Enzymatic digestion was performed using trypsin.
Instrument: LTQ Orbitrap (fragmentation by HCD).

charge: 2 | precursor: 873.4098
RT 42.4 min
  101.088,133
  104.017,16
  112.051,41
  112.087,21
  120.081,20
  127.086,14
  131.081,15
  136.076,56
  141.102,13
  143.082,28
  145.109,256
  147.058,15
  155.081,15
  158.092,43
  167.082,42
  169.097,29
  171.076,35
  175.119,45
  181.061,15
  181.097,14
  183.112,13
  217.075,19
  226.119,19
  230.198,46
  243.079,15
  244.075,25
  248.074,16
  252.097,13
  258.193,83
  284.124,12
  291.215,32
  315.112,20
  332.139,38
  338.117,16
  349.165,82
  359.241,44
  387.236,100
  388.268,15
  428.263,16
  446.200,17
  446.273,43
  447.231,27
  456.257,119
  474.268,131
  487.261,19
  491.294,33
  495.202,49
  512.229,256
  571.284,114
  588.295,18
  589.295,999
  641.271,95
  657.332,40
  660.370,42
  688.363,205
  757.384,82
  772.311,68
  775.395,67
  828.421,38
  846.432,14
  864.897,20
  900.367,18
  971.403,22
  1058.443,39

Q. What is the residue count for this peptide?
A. A total of 13 residues.

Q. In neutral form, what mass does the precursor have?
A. 1744.805 Da, the result of (m/z minus 1.00728) times 2.

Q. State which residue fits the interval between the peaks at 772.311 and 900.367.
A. The two peaks differ by 128.056; this matches glutamine (Q), residue mass 128.059.

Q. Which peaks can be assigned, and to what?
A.
- y1+, 175.119
- y2+, 349.165
- y3+, 512.229
- y4+, 641.271
- y5+, 772.311
- y6+, 900.367
- y7+, 971.403
- y8+, 1058.443
- b1+, 258.193
- b2+, 387.236
- b3+, 474.268
- b4+, 589.295
- b5+, 688.363
- b6+, 775.395
- b7+, 846.432
- y1-NH3+, 158.092
- y2-NH3+, 332.139
- y3-NH3+, 495.202
- b3-H2O+, 456.257
- b4-H2O+, 571.284
- b6-H2O+, 757.384
- b7-H2O+, 828.421
- a1+, 230.198
- a2+, 359.241
- a3+, 446.273
- a5+, 660.370
- internal-YC[+71.0371], 338.117
- Imm-R-NH3, 112.087
- Imm-Y, 136.076
- whole tag, 145.109

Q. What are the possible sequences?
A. {"[+144.1021]-LESDVSAQMEYC[+71.0371]R": "90%"}

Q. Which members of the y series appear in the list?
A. y1, y2, y3, y4, y5, y6, y7 and y8.